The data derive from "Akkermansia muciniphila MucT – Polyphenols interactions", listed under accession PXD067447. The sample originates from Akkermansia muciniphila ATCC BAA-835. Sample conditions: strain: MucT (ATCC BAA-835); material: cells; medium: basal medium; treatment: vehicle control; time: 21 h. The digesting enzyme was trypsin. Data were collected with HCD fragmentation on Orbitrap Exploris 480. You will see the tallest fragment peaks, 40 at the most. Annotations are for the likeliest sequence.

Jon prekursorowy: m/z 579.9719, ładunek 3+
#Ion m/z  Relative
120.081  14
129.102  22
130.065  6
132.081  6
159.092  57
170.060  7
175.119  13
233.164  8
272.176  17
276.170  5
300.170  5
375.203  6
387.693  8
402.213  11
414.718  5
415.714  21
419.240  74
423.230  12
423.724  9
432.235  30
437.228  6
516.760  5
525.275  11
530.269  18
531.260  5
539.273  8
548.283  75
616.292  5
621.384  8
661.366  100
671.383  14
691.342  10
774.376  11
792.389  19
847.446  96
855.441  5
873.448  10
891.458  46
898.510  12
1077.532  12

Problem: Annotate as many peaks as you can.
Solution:
m/z 175.12: y1 +R
m/z 419.24: y3 +PF
m/z 548.28: y4 +E
m/z 661.37: y5 +I
m/z 847.45: y6 +W
m/z 276.17: b2 +KF
m/z 691.34: b6
m/z 792.39: b7 +T
m/z 891.46: b8 +V
m/z 1077.53: b9 +W
m/z 539.27: b9²⁺
m/z 402.21: y3-NH3
m/z 530.27: y4-H2O
m/z 531.26: y4-NH3
m/z 415.71: y6-NH3²⁺
m/z 774.38: b7-H2O
m/z 387.69: b7-H2O²⁺
m/z 873.45: b8-H2O
m/z 437.23: b8-H2O²⁺
m/z 272.18: int(WI-CO)
m/z 300.17: int(WI)
m/z 120.08: imm F
m/z 159.09: imm W

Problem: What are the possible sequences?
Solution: KFKDGDTVWIEPFR (prob. 99%)